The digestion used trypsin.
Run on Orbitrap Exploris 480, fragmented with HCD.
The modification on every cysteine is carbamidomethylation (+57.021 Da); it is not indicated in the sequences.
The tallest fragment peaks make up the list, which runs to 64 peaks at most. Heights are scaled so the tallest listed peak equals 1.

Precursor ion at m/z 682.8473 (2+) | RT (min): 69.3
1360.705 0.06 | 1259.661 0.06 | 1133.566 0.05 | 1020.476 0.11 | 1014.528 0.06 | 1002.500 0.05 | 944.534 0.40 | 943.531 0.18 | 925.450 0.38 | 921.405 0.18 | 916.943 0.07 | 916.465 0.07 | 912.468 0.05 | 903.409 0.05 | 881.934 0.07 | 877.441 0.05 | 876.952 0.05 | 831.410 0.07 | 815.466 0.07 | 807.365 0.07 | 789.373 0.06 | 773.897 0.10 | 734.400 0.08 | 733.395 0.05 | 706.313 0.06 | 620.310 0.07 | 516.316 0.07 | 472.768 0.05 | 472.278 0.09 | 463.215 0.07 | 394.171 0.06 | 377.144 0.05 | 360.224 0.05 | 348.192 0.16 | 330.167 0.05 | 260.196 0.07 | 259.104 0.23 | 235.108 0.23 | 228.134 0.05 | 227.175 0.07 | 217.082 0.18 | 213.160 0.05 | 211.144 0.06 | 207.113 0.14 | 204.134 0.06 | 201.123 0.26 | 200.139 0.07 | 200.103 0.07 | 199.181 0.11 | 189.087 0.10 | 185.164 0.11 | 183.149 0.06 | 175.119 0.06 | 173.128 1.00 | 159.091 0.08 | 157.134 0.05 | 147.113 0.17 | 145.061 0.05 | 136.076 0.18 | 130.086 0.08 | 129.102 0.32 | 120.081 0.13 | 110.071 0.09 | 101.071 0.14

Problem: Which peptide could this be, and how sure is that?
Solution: SGNYPIIMEGVGK, 0.99

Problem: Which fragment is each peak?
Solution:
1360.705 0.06 unassigned | 1259.661 0.06 unassigned | 1133.566 0.05 unassigned | 1020.476 0.11 unassigned | 1014.528 0.06 unassigned | 1002.500 0.05 unassigned | 944.534 0.40 unassigned | 943.531 0.18 y9 | 925.450 0.38 unassigned | 921.405 0.18 unassigned | 916.943 0.07 unassigned | 916.465 0.07 unassigned | 912.468 0.05 unassigned | 903.409 0.05 unassigned | 881.934 0.07 unassigned | 877.441 0.05 unassigned | 876.952 0.05 unassigned | 831.410 0.07 unassigned | 815.466 0.07 unassigned | 807.365 0.07 unassigned | 789.373 0.06 unassigned | 773.897 0.10 unassigned | 734.400 0.08 unassigned | 733.395 0.05 y7 | 706.313 0.06 unassigned | 620.310 0.07 y6 | 516.316 0.07 unassigned | 472.768 0.05 unassigned | 472.278 0.09 unassigned | 463.215 0.07 unassigned | 394.171 0.06 unassigned | 377.144 0.05 unassigned | 360.224 0.05 y4 | 348.192 0.16 unassigned | 330.167 0.05 unassigned | 260.196 0.07 unassigned | 259.104 0.23 b3 | 235.108 0.23 unassigned | 228.134 0.05 unassigned | 227.175 0.07 unassigned | 217.082 0.18 unassigned | 213.160 0.05 unassigned | 211.144 0.06 unassigned | 207.113 0.14 unassigned | 204.134 0.06 y2 | 201.123 0.26 unassigned | 200.139 0.07 unassigned | 200.103 0.07 unassigned | 199.181 0.11 unassigned | 189.087 0.10 unassigned | 185.164 0.11 unassigned | 183.149 0.06 unassigned | 175.119 0.06 unassigned | 173.128 1.00 unassigned | 159.091 0.08 unassigned | 157.134 0.05 unassigned | 147.113 0.17 y1 | 145.061 0.05 b2 | 136.076 0.18 Y immonium | 130.086 0.08 y1-17 | 129.102 0.32 y1-18 | 120.081 0.13 unassigned | 110.071 0.09 unassigned | 101.071 0.14 unassigned

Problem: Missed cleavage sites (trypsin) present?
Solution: Missed cleavages: none.